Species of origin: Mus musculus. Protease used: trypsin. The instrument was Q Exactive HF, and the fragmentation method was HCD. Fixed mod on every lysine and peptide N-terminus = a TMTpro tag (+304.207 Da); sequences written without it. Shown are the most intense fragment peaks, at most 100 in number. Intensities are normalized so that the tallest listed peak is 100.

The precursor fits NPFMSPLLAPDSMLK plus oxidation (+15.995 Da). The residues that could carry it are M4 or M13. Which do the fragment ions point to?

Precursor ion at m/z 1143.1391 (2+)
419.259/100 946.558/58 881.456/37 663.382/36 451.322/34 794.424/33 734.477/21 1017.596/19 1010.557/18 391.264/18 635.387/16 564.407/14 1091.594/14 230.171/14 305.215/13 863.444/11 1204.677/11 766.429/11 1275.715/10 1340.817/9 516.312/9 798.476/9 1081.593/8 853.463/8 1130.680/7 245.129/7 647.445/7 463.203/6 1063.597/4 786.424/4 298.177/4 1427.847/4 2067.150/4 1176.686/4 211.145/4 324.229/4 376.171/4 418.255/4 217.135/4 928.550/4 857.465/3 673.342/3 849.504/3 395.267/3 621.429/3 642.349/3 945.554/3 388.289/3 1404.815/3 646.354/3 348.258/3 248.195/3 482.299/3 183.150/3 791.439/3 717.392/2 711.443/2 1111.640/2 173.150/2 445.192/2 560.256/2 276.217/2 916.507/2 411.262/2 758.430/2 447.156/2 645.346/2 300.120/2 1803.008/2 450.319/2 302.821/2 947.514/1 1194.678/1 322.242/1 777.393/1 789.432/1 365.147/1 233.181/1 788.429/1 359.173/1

The fragment evidence, b4 at 794.424, b5 at 881.456 and y6 at 1010.557, agrees with M13 but not with M4. The modification resides on M13; written in full, NPFMSPLLAPDSM[+15.9949]LK.

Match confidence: 99%
Peaks accounted for: 183.150 (int PL-CO) | 211.145 (int PL) | 217.135 (int PF-CO) | 245.129 (int PF) | 298.177 (int SPL) | 300.120 (int PDS) | 305.215 (whole tag) | 324.229 (int PLL) | 376.171 (int PFM) | 391.264 (a1) | 395.267 (int PLLA) | 411.262 (int SPLL) | 419.259 (b1) | 447.156 (int PDSM[+15.9949]) | 451.322 (y1) | 463.203 (int PFMS) | 516.312 (b2) | 560.256 (int PFMSP) | 564.407 (y2) | 635.387 (a3) | 646.354 (b3-NH3) | 647.445 (y3-CH4SO) | 663.382 (b3) | 673.342 (int PFMSPL) | 711.443 (y3) | 734.477 (y4-CH4SO) | 766.429 (a4) | 777.393 (b4-NH3) | 794.424 (b4) | 798.476 (y4) | 849.504 (y5-CH4SO) | 853.463 (a5) | 863.444 (b5-H2O) | 881.456 (b5) | 946.558 (y6-CH4SO) | 1010.557 (y6) | 1017.596 (y7-CH4SO) | 1063.597 (a7) | 1081.593 (y7) | 1091.594 (b7) | 1130.680 (y8-CH4SO) | 1176.686 (a8) | 1194.678 (y8) | 1204.677 (b8) | 1275.715 (b9) | 1340.817 (y10-CH4SO) | 1404.815 (y10) | 1427.847 (y11-CH4SO) | 1803.008 (y14-CH4SO)